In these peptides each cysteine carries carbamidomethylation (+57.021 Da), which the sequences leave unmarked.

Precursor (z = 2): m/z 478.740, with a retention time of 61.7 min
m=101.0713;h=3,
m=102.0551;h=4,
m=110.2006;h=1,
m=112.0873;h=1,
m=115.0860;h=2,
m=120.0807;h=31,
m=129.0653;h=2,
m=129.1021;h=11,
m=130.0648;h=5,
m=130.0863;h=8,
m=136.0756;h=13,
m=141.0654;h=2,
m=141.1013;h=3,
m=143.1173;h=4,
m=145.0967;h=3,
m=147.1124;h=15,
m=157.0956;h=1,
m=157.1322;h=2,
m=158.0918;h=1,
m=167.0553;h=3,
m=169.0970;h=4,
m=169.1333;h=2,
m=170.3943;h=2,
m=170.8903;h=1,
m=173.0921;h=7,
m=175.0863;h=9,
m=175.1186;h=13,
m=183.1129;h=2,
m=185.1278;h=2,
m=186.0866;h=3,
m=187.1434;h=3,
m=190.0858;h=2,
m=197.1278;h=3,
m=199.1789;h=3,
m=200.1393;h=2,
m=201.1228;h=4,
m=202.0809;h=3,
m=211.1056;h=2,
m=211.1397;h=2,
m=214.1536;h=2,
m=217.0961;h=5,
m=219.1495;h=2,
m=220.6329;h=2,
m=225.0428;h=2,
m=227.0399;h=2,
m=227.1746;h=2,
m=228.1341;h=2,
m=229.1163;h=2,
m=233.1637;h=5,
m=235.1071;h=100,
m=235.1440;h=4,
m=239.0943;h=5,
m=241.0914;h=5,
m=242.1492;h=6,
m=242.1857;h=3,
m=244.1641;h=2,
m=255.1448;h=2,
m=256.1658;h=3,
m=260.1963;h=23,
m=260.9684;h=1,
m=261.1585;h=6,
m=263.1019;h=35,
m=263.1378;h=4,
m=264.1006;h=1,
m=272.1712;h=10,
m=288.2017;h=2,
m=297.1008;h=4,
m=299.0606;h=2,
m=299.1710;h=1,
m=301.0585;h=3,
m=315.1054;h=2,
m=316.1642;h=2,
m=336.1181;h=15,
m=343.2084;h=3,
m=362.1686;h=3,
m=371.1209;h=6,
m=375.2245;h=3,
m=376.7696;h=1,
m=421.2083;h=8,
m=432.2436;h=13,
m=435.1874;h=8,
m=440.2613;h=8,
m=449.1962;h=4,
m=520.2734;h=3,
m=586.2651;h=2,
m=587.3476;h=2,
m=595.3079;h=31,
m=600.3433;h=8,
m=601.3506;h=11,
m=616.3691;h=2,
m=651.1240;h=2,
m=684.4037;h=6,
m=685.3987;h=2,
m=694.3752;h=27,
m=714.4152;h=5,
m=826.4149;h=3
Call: DFVYGDIK
Confidence in the match: 0.99
Formula: C45H65N9O14 | Monoisotopic mass: 955.4651 Da | Intensity explained: 58% | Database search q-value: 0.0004 | Measured neutral mass: 955.465 Da
Fragment assignments: 120.0807: immonium F, 129.1021: y1-H2O, 130.0863: y1-NH3, 136.0756: immonium Y, 147.1124: y1, 201.1228: DI-CO internal, 229.1163: DI internal, 235.1071: a2, 235.1440: VY-CO internal, 242.1857: y2-H2O, 260.1963: y2, 263.1019: b2, 263.1378: VY internal, 336.1181: YGD internal, 362.1686: b3, 375.2245: y3, 432.2436: y4, 435.1874: VYGD internal, 595.3079: y5, 694.3752: y6

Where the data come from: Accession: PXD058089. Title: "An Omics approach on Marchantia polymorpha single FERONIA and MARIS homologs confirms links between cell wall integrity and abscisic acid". The sample originates from Marchantia polymorpha. Experimental condition: run type: fraction series; material: thallus with rhizoids; pooled conditions: Tak-1, Tak-2, Mpfer-1, Mpmri-1; extract: strong cation exchange fractionation; fraction: SCX fraction 5. Digested with trypsin. Instrument = Q Exactive Plus; fragmentation = HCD.